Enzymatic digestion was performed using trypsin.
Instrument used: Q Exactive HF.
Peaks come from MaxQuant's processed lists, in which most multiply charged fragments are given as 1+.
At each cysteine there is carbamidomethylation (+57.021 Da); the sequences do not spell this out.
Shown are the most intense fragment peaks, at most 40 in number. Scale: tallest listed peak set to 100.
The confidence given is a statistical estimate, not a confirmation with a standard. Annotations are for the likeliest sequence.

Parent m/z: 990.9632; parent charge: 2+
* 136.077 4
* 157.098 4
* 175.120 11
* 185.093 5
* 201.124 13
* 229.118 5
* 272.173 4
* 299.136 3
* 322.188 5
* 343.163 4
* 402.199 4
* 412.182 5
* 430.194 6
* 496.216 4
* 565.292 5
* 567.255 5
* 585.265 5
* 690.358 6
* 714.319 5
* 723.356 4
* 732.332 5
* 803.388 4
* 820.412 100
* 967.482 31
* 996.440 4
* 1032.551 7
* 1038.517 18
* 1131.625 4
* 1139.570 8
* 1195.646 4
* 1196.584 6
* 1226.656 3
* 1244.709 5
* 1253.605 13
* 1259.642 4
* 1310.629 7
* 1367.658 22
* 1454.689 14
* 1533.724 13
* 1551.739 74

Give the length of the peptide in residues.
Residue count: 21.

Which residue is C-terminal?
Arginine (R).

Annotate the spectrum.
mz,ion
175.12,y1 +R
322.19,y2 +F
565.29,y4 +GW
723.36,y6 +GT
820.41,y7 +P
967.48,y8 +F
1038.52,y9 +A
1139.57,y10 +T
1196.58,y11 +G
1253.61,y12 +G
1310.63,y13 +G
1367.66,y14 +G
1454.69,y15 +S
1551.74,y16 +P
229.12,b2 +DI
343.16,b4 +GG
430.19,b5 +S
803.39,y7-NH3
1533.72,y16-H2O
412.18,b5-H2O
996.44,b13-H2O
201.12,a2
402.20,a5
157.10,internal SP-CO
185.09,internal SP
299.14,internal GGSP

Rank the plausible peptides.
DIGGSPSGGGGTAFPGTGWFR (confidence 0.99)